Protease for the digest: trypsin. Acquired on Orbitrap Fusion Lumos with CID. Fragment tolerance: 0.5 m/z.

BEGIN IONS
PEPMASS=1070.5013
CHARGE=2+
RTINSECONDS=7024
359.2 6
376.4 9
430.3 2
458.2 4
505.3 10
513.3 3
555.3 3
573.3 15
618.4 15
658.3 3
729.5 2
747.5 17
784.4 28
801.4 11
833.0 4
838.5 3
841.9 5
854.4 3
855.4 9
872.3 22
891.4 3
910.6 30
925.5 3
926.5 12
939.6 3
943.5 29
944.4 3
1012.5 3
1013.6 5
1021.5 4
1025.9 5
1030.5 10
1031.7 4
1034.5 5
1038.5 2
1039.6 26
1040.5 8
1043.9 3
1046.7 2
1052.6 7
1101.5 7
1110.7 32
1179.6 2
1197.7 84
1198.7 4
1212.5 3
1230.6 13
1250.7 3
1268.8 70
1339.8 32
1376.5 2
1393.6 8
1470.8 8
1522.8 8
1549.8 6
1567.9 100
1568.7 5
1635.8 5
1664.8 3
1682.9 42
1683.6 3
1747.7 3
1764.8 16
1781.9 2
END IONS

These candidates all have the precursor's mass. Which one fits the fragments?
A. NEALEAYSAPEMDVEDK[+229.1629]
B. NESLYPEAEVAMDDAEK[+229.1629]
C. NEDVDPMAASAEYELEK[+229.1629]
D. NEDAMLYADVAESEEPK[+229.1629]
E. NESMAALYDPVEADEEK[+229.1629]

C fits best. Matched b and y ions per candidate: 4 for A, 7 for B, 31 for C, 7 for D and 6 for E.

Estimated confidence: 99%
Peak assignments: 1567.9 [y12], 1197.7 [y8], 1268.8 [y9], 1682.9 [y13], 1110.7 [y7], 1339.8 [y10], 910.6 [y5], 943.5 [b9], 784.4 [b7-NH3], 1039.6 [y6], 872.3 [b8], 747.5 [y4], 1764.8 [b16], 573.3 [b5], 618.4 [y3], 1230.6 [b12], 926.5 [b9-NH3], 801.4 [b7], 1030.5 [b10], 505.3 [y2], 376.4 [y1], 855.4 [b8-NH3], 1040.5 [y6 M+1], 1470.8 [y11], 1522.8 [b14], 1393.6 [b13], 1101.5 [b11], 359.2 [b3], 1549.8 [y12-H2O], 1635.8 [b15], 1568.7 [y12 M+1], 458.2 [b4], 1198.7 [y8 M+1], 833.0 [y13-H2O²⁺], 925.5 [b9-H2O], 1250.7 [y9-H2O], 1012.5 [b10-H2O], 944.4 [b9 M+1], 1747.7 [b16-NH3], 891.4 [y14²⁺], 555.3 [b5-H2O], 1212.5 [b12-H2O], 854.4 [b8-H2O], 729.5 [y4-H2O], 1781.9 [y14], 430.3 [a4]